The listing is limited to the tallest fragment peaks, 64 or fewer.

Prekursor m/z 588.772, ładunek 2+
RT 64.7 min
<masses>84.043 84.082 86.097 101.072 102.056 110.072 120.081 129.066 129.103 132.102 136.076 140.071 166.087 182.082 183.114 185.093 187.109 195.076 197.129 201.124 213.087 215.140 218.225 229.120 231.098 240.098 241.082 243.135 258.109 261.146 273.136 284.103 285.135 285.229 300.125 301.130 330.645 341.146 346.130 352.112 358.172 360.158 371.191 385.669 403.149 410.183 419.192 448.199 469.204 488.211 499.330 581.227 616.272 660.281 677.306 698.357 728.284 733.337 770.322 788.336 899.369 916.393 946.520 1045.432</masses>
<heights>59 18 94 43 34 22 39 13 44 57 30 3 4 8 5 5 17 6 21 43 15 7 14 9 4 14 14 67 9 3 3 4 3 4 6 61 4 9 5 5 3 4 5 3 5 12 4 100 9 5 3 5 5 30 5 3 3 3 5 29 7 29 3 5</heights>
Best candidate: YHFPDQQEL (firm)
Modifications: none
Elemental formula: C54H73N13O17
Theoretical neutral mass: 1175.5247 Da
Matched intensity: 72%
Bonds covered: 6 of 8
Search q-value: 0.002
Organism: Homo sapiens
Observed mass: 1175.529 Da
Ion assignments:
132.102	y1
261.146	y2
301.130	b2
448.199	b3
660.281	b5
330.645	b5^2
788.336	b6
916.393	b7
1045.432	b8
243.135	y2-H2O
371.191	y3-H2O
770.322	b6-H2O
385.669	b6-H2O^2
899.369	b7-NH3
273.136	a2
185.093	int(PD-CO)
213.087	int(PD)
240.098	int(QE-H2O)
258.109	int(QE)
285.135	int(HF)
341.146	int(PDQ)
360.158	int(FPD)
469.204	int(PDQQ)
488.211	int(FPDQ)
84.043	E-H2O immonium
86.097	L/I immonium
101.072	Q immonium
102.056	E immonium
110.072	H immonium
120.081	F immonium
136.076	Y immonium

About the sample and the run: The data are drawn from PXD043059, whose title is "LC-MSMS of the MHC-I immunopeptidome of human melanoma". Origin (species): Homo sapiens. Experimental condition: extract: MHC class I immunoprecipitated peptides. Data were acquired on peptides that had not been treated with a protease. Analysis was carried out on orbitrap.